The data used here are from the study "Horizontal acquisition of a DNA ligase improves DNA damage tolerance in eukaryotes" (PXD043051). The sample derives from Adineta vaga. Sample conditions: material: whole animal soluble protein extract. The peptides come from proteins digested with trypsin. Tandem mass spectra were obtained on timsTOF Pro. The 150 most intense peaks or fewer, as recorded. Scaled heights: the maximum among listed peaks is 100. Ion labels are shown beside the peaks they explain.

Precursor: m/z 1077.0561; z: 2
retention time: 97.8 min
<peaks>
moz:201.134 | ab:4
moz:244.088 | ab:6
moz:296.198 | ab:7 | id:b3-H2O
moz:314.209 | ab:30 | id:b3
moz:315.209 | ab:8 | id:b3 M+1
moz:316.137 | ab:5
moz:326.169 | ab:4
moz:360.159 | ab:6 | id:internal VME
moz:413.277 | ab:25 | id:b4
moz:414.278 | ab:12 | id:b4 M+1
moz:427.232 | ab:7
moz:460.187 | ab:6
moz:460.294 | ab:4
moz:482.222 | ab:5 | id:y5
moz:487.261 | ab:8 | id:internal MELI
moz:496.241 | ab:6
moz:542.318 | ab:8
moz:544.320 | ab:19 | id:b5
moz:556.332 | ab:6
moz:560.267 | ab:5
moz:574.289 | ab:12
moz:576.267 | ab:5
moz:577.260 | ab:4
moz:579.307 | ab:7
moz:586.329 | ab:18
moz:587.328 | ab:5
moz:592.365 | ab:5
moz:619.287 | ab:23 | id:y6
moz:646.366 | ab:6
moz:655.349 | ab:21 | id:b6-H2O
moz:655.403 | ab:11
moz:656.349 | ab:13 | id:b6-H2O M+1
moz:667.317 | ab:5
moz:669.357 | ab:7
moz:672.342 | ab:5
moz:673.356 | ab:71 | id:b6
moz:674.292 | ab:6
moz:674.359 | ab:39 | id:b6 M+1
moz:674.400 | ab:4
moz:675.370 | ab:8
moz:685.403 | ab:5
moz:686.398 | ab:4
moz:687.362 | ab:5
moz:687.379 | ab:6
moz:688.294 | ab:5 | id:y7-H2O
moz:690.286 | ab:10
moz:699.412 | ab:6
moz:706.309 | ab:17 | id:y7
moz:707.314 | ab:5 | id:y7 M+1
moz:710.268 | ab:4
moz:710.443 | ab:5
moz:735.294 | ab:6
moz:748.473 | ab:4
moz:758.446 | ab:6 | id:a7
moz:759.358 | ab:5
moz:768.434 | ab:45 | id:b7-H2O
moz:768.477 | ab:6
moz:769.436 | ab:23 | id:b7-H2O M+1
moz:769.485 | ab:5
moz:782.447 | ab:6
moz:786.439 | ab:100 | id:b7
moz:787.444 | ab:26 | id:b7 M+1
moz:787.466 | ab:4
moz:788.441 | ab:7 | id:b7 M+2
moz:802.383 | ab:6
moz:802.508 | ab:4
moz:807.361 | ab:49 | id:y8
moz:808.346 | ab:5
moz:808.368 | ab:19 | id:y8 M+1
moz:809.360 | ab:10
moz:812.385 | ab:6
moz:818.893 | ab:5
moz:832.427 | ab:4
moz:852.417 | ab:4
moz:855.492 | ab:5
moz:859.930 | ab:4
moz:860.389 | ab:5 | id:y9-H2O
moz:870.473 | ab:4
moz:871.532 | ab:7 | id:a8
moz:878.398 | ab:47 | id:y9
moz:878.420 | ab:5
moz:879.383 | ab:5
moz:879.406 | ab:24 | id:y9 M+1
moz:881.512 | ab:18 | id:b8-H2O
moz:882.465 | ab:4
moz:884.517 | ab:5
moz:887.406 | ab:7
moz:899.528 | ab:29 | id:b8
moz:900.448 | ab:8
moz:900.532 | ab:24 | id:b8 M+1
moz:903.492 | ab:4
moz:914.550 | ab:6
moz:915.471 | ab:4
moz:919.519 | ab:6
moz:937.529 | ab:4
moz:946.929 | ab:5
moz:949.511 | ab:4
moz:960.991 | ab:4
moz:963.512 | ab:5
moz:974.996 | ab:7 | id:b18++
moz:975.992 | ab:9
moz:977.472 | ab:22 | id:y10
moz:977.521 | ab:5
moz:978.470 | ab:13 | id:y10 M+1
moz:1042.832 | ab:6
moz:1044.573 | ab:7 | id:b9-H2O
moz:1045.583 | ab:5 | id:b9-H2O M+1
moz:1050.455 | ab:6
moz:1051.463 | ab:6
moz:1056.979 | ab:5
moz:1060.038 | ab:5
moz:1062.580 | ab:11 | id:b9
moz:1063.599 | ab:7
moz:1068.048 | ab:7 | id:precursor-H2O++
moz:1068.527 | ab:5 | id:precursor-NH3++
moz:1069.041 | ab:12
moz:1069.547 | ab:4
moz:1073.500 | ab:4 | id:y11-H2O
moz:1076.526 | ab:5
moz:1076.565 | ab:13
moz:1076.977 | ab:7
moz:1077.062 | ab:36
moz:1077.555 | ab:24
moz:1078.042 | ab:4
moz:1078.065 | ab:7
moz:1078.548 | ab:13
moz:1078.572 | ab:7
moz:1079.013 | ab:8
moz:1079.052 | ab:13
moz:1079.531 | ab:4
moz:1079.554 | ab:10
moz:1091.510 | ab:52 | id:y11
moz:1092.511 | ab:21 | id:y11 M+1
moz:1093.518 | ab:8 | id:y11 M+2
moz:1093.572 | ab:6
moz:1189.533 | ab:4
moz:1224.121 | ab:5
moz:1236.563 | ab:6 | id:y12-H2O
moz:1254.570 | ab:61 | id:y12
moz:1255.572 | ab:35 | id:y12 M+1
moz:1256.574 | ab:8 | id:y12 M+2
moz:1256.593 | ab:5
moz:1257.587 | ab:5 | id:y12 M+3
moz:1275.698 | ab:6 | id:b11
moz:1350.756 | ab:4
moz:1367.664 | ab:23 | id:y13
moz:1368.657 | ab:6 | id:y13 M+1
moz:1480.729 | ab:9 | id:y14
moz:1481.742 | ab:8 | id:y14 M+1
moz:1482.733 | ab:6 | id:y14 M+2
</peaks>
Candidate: TVLVMELIYNVATSHGGYSV (99%)
PTMs: none; Chemical formula: C97H153N23O30S; Intensity explained: 63%; Cleavages seen: 14 of 19; Neutral mass: 2152.098 Da; Order not shown by the fragments: T1-L3, G16-Y18, S19-V20